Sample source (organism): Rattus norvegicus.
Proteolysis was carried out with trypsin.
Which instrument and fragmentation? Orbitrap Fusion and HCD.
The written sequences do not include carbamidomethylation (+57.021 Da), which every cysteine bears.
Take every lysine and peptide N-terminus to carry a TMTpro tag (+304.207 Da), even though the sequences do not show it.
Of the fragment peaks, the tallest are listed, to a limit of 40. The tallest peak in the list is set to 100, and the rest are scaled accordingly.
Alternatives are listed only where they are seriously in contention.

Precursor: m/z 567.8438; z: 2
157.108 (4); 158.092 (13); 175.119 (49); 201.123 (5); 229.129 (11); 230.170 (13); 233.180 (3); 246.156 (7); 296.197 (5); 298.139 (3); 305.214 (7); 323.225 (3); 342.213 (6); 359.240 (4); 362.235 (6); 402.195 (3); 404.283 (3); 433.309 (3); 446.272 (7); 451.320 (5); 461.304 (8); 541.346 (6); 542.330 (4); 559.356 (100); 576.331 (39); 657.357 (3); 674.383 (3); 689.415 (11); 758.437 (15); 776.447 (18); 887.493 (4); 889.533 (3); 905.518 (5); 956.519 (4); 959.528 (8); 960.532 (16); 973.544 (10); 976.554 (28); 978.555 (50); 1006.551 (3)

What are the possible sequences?
1. GVDLSLAR (confidence 99%)

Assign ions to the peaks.
mz,ion
157.108,y1-18
158.092,y1-17
175.119,y1
201.123,internal LS
229.129,y2-17
246.156,y2
305.214,cleaved tag
342.213,y3-17
359.240,y3
362.235,b1
433.309,a2
446.272,y4
461.304,b2
541.346,y5-18
542.330,y5-17
559.356,y5
576.331,b3
657.357,y6-17
674.383,y6
689.415,b4
758.437,b5-18
776.447,b5
889.533,b6